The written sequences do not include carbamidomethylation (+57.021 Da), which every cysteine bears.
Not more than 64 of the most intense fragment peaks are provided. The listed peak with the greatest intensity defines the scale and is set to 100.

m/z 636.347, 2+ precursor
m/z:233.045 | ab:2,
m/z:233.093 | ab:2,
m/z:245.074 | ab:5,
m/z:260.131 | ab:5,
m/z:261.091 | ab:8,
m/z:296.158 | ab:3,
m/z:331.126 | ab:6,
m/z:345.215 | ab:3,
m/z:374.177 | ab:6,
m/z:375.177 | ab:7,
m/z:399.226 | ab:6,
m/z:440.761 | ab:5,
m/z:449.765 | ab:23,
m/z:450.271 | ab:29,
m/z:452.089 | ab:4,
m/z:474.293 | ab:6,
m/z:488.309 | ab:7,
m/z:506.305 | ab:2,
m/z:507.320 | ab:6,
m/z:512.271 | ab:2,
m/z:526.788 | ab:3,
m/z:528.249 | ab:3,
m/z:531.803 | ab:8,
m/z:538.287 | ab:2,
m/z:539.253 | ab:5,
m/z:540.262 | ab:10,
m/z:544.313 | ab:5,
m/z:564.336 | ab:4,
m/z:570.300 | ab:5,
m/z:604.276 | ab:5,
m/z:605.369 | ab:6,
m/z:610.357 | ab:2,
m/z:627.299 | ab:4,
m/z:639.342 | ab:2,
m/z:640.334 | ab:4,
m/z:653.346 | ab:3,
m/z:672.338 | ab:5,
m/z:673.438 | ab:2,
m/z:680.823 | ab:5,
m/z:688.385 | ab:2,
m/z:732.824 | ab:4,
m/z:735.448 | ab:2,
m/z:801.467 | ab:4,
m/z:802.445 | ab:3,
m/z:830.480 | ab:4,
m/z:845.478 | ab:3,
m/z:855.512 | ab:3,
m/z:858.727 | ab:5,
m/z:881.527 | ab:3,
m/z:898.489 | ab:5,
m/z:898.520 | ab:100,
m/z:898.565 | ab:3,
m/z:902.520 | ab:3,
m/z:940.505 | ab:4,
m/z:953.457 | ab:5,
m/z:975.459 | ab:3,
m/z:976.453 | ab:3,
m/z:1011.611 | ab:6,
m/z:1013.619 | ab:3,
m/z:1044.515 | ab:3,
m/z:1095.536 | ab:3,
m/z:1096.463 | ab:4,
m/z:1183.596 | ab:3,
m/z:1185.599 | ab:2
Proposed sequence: EMIPEALEVLK
ID confidence: 0.90
Mods: none
Calculated mass: 1270.6843 Da
Matched intensity: 41%
Backbone bonds with an ion: 4 of 10
Species: Saccharomyces cerevisiae
Order taken from the database: E1-M2, E5-L7, E8-K11
Annotated peaks: 233.093 a2+, 261.091 b2+, 374.177 b3+, 440.761 y8-H2O++, 449.765 y8++, 488.309 y4+, 506.305 y9++, 801.467 y7+, 898.520 y8+, 1011.611 y9+

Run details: The analysed material came from Saccharomyces cerevisiae. Conditions of this sample: strain: BY4741; material: isolated vacuoles; genotype: vps35 deletion; time: stationary phase. Proteolysis was carried out with trypsin. Analysis was carried out on timsTOF Pro.